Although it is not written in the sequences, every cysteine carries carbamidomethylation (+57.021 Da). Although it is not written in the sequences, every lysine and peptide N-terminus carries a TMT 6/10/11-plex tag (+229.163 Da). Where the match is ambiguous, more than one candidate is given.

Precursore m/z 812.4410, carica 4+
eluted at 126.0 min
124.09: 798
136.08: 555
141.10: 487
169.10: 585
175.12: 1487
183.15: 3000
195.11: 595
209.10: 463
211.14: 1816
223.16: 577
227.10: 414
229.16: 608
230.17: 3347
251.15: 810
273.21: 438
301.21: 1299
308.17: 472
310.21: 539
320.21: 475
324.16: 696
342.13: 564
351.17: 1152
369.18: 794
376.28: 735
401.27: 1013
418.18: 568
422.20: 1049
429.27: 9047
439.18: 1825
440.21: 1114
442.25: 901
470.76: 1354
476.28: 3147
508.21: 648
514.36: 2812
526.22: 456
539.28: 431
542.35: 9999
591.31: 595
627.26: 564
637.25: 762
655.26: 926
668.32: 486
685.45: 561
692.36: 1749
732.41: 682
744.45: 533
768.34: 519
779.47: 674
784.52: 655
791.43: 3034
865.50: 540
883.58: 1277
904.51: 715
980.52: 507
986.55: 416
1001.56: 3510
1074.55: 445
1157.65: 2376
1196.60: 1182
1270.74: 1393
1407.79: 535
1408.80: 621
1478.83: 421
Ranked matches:
  AQIPPEDSEIITNMAHLGVPIVTDSTLR - 99%
Elemental formula: C139[13C]4H237N36[15N]O46S | Bonds covered: 17 of 27 | Taxon: Mus musculus | Termini: one end was not made by the enzyme | Order taken from the database: P4-E6, S8-E9, I10-M14, G18-V19, S25-L27
Fragment assignments:
124.09: 798 <?>
136.08: 555 <?>
141.10: 487 <?>
169.10: 585 <?>
175.12: 1487 <y1>
183.15: 3000 <int. IP-CO>
195.11: 595 <int. PP>
209.10: 463 <int. AH>
211.14: 1816 <int. IP>
223.16: 577 <int. HL-CO>
227.10: 414 <int. PE>
229.16: 608 <?>
230.17: 3347 <whole tag>
251.15: 810 <int. HL>
273.21: 438 <a1>
301.21: 1299 <b1>
308.17: 472 <int. HLG>
310.21: 539 <int. VPI>
320.21: 475 <?>
324.16: 696 <int. PPE>
342.13: 564 <int. PED>
351.17: 1152 <?>
369.18: 794 <?>
376.28: 735 <?>
401.27: 1013 <a2>
418.18: 568 <int. TNMA>
422.20: 1049 <?>
429.27: 9047 <b2>
439.18: 1825 <int. PPED>
440.21: 1114 <?>
442.25: 901 <?>
470.76: 1354 <?>
476.28: 3147 <y4>
508.21: 648 <?>
514.36: 2812 <a3>
526.22: 456 <int. PPEDS>
539.28: 431 <?>
542.35: 9999 <b3>
591.31: 595 <y5>
627.26: 564 <?>
637.25: 762 <?>
655.26: 926 <int. PPEDSE>
668.32: 486 <?>
685.45: 561 <?>
692.36: 1749 <y6>
732.41: 682 <?>
744.45: 533 <?>
768.34: 519 <?>
779.47: 674 <?>
784.52: 655 <?>
791.43: 3034 <y7>
865.50: 540 <b6>
883.58: 1277 <?>
904.51: 715 <y8>
980.52: 507 <b7>
986.55: 416 <?>
1001.56: 3510 <y9>
1074.55: 445 <?>
1157.65: 2376 <y11>
1196.60: 1182 <b9>
1270.74: 1393 <y12>
1407.79: 535 <y13>
1408.80: 621 <y13 iso1>
1478.83: 421 <y14>

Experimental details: This sample is of Mus musculus origin. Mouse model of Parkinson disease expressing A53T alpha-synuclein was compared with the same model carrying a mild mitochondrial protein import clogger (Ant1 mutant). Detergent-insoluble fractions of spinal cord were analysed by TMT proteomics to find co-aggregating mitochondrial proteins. Experimental condition: material: spinal cord, Triton X-100 insoluble fraction; extract: 0.5% Triton X-100 insoluble fraction. For digestion, trypsin was used. The data come from Orbitrap Fusion Lumos.